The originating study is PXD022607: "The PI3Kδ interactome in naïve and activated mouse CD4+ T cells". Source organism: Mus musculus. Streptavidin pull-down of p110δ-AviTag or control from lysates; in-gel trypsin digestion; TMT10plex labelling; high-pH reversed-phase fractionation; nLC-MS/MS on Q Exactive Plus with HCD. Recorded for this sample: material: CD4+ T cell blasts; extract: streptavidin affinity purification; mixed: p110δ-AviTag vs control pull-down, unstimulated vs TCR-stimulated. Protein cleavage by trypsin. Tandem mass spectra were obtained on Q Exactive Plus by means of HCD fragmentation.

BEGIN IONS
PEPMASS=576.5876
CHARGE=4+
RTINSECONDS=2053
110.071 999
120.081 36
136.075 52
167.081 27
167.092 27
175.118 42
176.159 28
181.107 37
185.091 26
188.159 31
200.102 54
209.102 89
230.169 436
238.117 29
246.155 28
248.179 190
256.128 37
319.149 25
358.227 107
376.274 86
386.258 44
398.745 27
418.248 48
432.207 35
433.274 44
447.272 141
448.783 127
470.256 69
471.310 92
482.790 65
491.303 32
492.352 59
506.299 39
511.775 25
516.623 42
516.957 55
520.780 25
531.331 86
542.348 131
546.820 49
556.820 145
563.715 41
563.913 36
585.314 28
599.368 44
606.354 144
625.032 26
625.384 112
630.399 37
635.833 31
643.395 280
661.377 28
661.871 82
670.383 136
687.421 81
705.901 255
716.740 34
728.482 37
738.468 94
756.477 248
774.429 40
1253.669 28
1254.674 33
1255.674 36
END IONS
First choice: (tmt)-QIATLHAQVTDM(diox)K(tmt)K(tmt) (strong)
Chemical formula: C92[13C]12H178N23[15N]3O29S
From protein: Myosin-9 (Myh9, Q8VDD5)
Residues whose order the peaks leave open: M12-K13
Fragment assignments: 110.071 (H immonium) | 181.107 (int. HA-28) | 200.102 (int. AQ) | 209.102 (int. HA) | 230.169 (whole tag) | 358.227 (b1) | 376.274 (y1) | 447.272 (b6^2) | 448.783 (y3^2) | 471.310 (b2) | 482.790 (b7^2) | 506.299 (y4^2) | 516.623 (y9^3) | 516.957 (y9^3 iso1) | 542.348 (b3) | 546.820 (b8^2) | 556.820 (y5^2) | 606.354 (y6^2) | 625.384 (b4-18) | 643.395 (b4) | 661.377 (y7-18^2) | 661.871 (y7-17^2) | 670.383 (y7^2) | 705.901 (y8^2) | 728.482 (a5) | 738.468 (b5-18) | 756.477 (b5) | 774.429 (y9^2)